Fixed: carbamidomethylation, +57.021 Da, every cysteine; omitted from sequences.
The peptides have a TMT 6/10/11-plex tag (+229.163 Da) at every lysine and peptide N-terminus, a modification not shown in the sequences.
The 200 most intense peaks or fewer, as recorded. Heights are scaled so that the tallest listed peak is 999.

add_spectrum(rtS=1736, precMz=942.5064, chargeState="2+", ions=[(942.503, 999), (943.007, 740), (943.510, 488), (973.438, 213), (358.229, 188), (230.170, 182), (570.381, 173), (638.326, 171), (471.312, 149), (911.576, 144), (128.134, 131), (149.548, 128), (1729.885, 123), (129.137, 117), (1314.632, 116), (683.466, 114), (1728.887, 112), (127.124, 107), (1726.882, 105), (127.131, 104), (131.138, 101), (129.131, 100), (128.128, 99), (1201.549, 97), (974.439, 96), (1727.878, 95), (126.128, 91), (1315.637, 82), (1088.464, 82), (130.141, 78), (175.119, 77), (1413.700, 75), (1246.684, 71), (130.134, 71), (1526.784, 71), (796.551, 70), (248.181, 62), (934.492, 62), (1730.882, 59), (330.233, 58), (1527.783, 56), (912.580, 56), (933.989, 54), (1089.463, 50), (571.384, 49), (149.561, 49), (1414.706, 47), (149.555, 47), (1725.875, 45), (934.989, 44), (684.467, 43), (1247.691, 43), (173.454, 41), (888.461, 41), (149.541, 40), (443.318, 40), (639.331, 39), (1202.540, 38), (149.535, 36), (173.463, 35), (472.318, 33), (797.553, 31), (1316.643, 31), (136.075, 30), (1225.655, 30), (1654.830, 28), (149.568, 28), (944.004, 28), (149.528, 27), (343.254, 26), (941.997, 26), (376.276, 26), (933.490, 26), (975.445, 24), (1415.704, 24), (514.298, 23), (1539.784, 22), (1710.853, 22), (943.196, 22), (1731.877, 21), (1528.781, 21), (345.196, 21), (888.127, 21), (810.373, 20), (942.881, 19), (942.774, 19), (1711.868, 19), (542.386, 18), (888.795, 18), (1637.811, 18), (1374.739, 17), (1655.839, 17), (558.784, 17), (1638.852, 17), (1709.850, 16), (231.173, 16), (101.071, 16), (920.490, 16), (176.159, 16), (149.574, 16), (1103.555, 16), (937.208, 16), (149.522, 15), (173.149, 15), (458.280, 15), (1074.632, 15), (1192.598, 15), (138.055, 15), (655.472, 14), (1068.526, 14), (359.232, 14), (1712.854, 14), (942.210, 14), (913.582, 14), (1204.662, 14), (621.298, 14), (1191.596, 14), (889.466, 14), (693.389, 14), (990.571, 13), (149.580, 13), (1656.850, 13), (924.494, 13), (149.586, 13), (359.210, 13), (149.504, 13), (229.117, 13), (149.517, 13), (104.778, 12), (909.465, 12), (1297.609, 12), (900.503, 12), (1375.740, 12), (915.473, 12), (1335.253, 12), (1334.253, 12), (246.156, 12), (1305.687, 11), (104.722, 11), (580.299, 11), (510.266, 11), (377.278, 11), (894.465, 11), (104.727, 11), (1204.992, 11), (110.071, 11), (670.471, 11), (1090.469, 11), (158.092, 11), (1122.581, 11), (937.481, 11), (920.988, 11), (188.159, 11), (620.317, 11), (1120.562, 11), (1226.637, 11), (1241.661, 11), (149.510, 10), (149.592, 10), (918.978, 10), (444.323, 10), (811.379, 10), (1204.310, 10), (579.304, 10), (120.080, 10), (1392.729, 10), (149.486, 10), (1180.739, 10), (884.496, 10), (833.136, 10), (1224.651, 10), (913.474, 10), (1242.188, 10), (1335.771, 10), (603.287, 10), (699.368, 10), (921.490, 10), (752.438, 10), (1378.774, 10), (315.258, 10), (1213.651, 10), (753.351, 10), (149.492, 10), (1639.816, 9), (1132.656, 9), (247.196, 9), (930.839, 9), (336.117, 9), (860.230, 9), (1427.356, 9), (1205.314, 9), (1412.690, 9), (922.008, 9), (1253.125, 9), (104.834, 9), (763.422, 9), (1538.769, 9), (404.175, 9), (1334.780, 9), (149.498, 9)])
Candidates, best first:
- QLVLIDYGDQYTAR: 0.99
Molecular formula: C82[13C]4H135N20[15N]O26
Error: -0.5 ppm
Explained intensity: 72%
Backbone bonds with an ion: 12 of 13
Taxon: Homo sapiens
Residues whose order the peaks leave open: Y11-T12
Peak annotations: 942.503 -> prec++ | 943.007 -> prec++ 13C | 943.510 -> prec++ 13C2 | 973.438 -> y8+ | 358.229 -> b1+ | 230.170 -> tag ion | 570.381 -> b3+ | 638.326 -> y5+ | 471.312 -> b2+ | 911.576 -> b6+ | 128.134 -> tag reporter | 129.137 -> tag reporter | 1314.632 -> y11+ | 683.466 -> b4+ | 127.124 -> tag reporter | 127.131 -> tag reporter | 131.138 -> tag reporter | 129.131 -> tag reporter | 128.128 -> tag reporter | 1201.549 -> y10+ | 974.439 -> y8+ 13C | 126.128 -> tag reporter | 1315.637 -> y11+ 13C | 1088.464 -> y9+ | 130.141 -> tag reporter | 175.119 -> y1+ | 1413.700 -> y12+ | 1246.684 -> b9+ | 130.134 -> tag reporter | 1526.784 -> y13+ | 796.551 -> b5+ | 934.492 -> prec-NH3++ 13C | 330.233 -> a1+ | 1527.783 -> y13+ 13C | 912.580 -> b6+ 13C | 933.989 -> prec-NH3++ | 1089.463 -> y9+ 13C | 571.384 -> b3+ 13C | 1414.706 -> y12+ 13C | 934.989 -> prec-NH3++ 13C2 | 684.467 -> b4+ 13C | 1247.691 -> b9+ 13C | 443.318 -> a2+ | 639.331 -> y5+ 13C | 472.318 -> b2+ 13C | 797.553 -> b5+ 13C | 1316.643 -> y11+ 13C2 | 136.075 -> Imm-Y | 944.004 -> prec++ 13C3 | 975.445 -> y8+ 13C2 | 1415.704 -> y12+ 13C2 | 1528.781 -> y13+ 13C2 | 810.373 -> y7+ | 542.386 -> a3+ | 1374.739 -> b10+ | 1638.852 -> b12+ | 231.173 -> tag ion 13C | 101.071 -> Imm-Q | 1074.632 -> b7+ | 655.472 -> a4+ | 359.232 -> b1+ 13C | 913.582 -> b6+ 13C2 | 621.298 -> y5-NH3+ | 229.117 -> internal ID | 1297.609 -> y11-NH3+ | 1375.740 -> b10+ 13C | 246.156 -> y2+ | 510.266 -> y4+ | 1090.469 -> y9+ 13C2 | 158.092 -> y1-NH3+ | 620.317 -> y5-H2O+ | 444.323 -> a2+ 13C | 811.379 -> y7+ 13C | 753.351 -> y6+ | 336.117 -> internal DYG

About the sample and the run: Sample organism: Homo sapiens. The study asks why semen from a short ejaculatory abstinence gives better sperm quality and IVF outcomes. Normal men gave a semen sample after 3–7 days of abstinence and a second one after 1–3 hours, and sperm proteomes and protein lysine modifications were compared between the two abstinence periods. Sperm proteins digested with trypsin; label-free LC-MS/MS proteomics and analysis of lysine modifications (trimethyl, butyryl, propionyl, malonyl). Sample details: material: sperm from semen; clinical group: normal. The protease used was trypsin. These are HCD spectra acquired on Orbitrap Fusion.